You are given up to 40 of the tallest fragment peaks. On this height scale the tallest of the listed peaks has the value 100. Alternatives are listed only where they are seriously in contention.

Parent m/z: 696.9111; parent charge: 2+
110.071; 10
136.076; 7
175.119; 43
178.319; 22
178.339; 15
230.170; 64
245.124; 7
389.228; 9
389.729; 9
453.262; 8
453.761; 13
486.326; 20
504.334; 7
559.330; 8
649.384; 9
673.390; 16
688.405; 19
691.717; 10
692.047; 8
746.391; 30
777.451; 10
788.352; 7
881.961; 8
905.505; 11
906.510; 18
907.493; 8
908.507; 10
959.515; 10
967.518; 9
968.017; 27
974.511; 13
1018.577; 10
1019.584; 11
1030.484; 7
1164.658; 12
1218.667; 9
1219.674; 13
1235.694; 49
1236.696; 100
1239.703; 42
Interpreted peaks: {"y(1)": 175.12, "y(7)": 907.49, "b(2)": 486.33, "b(3)": 649.38, "b(4)": 777.45, "b(4) 2+": 389.23, "b(5)": 905.51, "b(5) 2+": 453.26, "b(6)": 1018.58, "y(2)-NH3": 245.12, "prec-NH3 2+": 688.41, "imm. Y": 136.08, "whole tag": 230.17, "b(4) 2+ isotope": 389.73, "b(6) isotope": 1019.58}
First choice: K[TMT6plex]QYQQIISR
Conf.: moderate, 65%
Other candidates: [TMT6plex]-KQYQQIISR, very weak, 5%
Positional isomers that this scan does not fully resolve.
Neutral mass: 1391.808 Da

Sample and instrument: The specimen is from Homo sapiens. The study tests whether reduced nicotinamide mononucleotide (NMNH) raises NAD+ and NADH more strongly than NMN and how it affects glycolysis, the TCA cycle and cell growth. Proteomics of human cultured cells treated with NMNH or control used TMT sixplex labelling, so each run holds a mix of conditions, apparently split into HPLC fractions. Recorded for this sample: material: cultured cells. Digested with trypsin. Precursors were fragmented using HCD; instrument: Orbitrap Fusion Lumos.